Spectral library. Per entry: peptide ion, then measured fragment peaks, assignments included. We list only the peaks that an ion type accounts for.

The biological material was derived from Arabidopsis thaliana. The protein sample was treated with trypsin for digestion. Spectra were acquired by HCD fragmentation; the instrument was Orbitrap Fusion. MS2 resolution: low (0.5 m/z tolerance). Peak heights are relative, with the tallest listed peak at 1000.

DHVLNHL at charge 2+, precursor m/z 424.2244
225.1 (285) = a2
235.1 (180) = b2-H2O
253.1 (1000) = b2
269.1 (261) = y2
334.2 (70) = b3-H2O
352.2 (258) = b3
353.2 (40) = b3 iso1
365.2 (91) = y3-H2O
366.2 (110) = y3-NH3
383.3 (115) = y3
465.3 (115) = b4
479.2 (80) = y4-NH3
496.3 (125) = y4
561.3 (38) = b5-H2O
579.2 (169) = b5
595.3 (151) = y5
596.3 (49) = y5 iso1
Confidence: 98%

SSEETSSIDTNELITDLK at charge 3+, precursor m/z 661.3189
260.3 (464) = y2
286.1 (309) = b3-H2O
375.2 (151) = y3
415.2 (179) = b4-H2O
433.3 (140) = b4
458.2 (136) = y4-H2O
476.5 (1000) = y4
534.1 (181) = b5
576.3 (327) = b11++
589.3 (829) = y5
590.3 (251) = y5 iso1
621.4 (947) = b6
684.4 (136) = y6-H2O
690.2 (198) = b7-H2O
702.4 (795) = y6
703.5 (333) = y6 iso1
831.4 (309) = y7
945.6 (321) = y8
1046.6 (153) = y9
1161.6 (325) = y10
1162.6 (169) = y10 iso1
Confidence: 99%

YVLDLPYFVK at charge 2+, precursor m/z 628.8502
229.1 (61) = y2-NH3
235.2 (1000) = a2
263.2 (324) = b2
393.3 (93) = y3
394.4 (35) = y3 iso1
491.3 (50) = b4
556.3 (45) = y4
636.3 (52) = y5-NH3
653.4 (395) = y5
654.4 (178) = y5 iso1
683.3 (56) = b6-H2O
749.4 (65) = y6-NH3
766.4 (253) = y6
767.4 (94) = y6 iso1
881.5 (234) = y7
882.5 (138) = y7 iso1
976.6 (43) = y8-H2O
994.6 (607) = y8
995.6 (340) = y8 iso1
Confidence: 99%

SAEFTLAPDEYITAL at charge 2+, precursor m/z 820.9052
203.1 (671) = y2
288.1 (1000) = b3
304.1 (404) = y3
407.2 (265) = a4
435.3 (270) = b4
518.3 (519) = b5-H2O
536.2 (409) = b5
562.4 (331) = y5-H2O
631.3 (670) = b6-H2O
632.3 (317) = b6-H2O iso1
720.4 (731) = b7
921.5 (311) = y8
992.5 (273) = y9
Confidence: 99%

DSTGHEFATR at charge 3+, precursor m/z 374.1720
203.0 (76) = b2
258.1 (44) = y2-H2O
276.2 (220) = y2
312.2 (43) = y5++
347.2 (465) = y3
380.9 (507) = y6++
409.2 (134) = y7++
459.8 (95) = y8++
476.2 (45) = y4-H2O
477.2 (86) = y4-NH3
494.3 (730) = y4
605.3 (184) = y5-H2O
606.4 (95) = y5-H2O iso1
623.3 (1000) = y5
624.3 (396) = y5 iso1
760.4 (87) = y6
761.3 (44) = y6 iso1
817.4 (83) = y7
818.5 (51) = y7 iso1
Confidence: 99%

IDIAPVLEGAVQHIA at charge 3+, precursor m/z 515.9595
201.1 (461) = a2
229.1 (510) = b2
284.2 (240) = y5++
340.2 (799) = y3
342.2 (612) = b3
362.0 (337) = b7++
385.2 (205) = a4
413.2 (740) = b4 or y8++
450.2 (409) = y4-H2O
468.3 (524) = y4
567.4 (500) = y5
581.4 (260) = a6
609.4 (1000) = b6
610.3 (301) = b6 iso1
638.3 (220) = y6
695.4 (701) = y7
696.2 (238) = y7 iso1
722.5 (203) = b7
807.4 (211) = y8-NH3
824.4 (502) = y8
825.4 (258) = y8 iso1
937.5 (274) = y9
Confidence: 99%